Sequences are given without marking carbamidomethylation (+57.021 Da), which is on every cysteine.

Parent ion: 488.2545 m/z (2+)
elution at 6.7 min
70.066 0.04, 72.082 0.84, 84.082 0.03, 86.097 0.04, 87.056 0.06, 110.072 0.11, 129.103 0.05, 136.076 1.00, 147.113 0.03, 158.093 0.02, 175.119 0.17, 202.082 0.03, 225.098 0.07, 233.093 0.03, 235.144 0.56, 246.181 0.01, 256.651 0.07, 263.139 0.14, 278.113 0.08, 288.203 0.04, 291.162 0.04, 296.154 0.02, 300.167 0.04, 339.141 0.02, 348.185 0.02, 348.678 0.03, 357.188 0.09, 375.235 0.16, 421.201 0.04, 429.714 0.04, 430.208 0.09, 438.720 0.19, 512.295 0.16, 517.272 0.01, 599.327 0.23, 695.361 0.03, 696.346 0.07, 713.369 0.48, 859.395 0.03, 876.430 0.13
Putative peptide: VYNSHSLR, 0.99
Mods: none
Matched intensity: 94%
Order not fixed by the main ion series: none
Peak identities:
70.066 0.04 [unknown], 72.082 0.84 [Imm-V], 84.082 0.03 [unknown], 86.097 0.04 [Imm-L/I], 87.056 0.06 [Imm-N], 110.072 0.11 [Imm-H], 129.103 0.05 [unknown], 136.076 1.00 [Imm-Y], 147.113 0.03 [unknown], 158.093 0.02 [y_1-NH3], 175.119 0.17 [y_1], 202.082 0.03 [NS internal], 225.098 0.07 [SH internal], 233.093 0.03 [unknown], 235.144 0.56 [a_2], 246.181 0.01 [unknown], 256.651 0.07 [y_4++], 263.139 0.14 [b_2], 278.113 0.08 [YN internal], 288.203 0.04 [y_2], 291.162 0.04 [y_5-H2O++], 296.154 0.02 [unknown], 300.167 0.04 [y_5++], 339.141 0.02 [NSH internal], 348.185 0.02 [y_6-H2O++], 348.678 0.03 [y_6-NH3++], 357.188 0.09 [y_6++], 375.235 0.16 [y_3], 421.201 0.04 [unknown], 429.714 0.04 [y_7-H2O++], 430.208 0.09 [y_7-NH3++], 438.720 0.19 [y_7++], 512.295 0.16 [y_4], 517.272 0.01 [unknown], 599.327 0.23 [y_5], 695.361 0.03 [y_6-H2O], 696.346 0.07 [y_6-NH3], 713.369 0.48 [y_6], 859.395 0.03 [unknown], 876.430 0.13 [y_7]

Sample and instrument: The sample derives from Mus musculus. The sample: strain: GAN-KP gastric cancer cells; material: extracellular vesicles from conditioned medium. Proteins were subjected to digestion with trypsin. The data come from Q Exactive.